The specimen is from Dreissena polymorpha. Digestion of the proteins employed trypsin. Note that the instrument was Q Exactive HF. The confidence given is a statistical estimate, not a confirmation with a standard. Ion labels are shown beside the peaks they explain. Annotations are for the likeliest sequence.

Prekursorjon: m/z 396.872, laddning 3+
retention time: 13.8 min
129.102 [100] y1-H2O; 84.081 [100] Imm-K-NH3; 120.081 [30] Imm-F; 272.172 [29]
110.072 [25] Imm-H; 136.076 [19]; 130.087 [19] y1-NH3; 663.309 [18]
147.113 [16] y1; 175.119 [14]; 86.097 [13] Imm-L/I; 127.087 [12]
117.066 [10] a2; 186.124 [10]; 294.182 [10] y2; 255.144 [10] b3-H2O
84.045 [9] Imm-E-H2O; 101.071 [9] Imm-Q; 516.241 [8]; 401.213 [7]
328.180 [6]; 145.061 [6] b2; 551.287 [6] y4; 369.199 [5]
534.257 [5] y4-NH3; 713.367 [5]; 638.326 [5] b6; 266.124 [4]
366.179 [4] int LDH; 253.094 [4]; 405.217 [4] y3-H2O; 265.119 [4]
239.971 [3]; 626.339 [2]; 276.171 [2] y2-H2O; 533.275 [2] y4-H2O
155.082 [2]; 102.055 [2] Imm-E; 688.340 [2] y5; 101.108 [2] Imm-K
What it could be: {"SGKLDHQEFK": "almost certain"}
Elemental formula: C52H81N15O17
Matched intensity: 72%
Cleavages seen: 5 of 9
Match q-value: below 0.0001
From protein: EF-hand domain-containing protein (DPMN_155818, A0A9D4JBQ5)
Precursor neutral mass: 1187.594 Da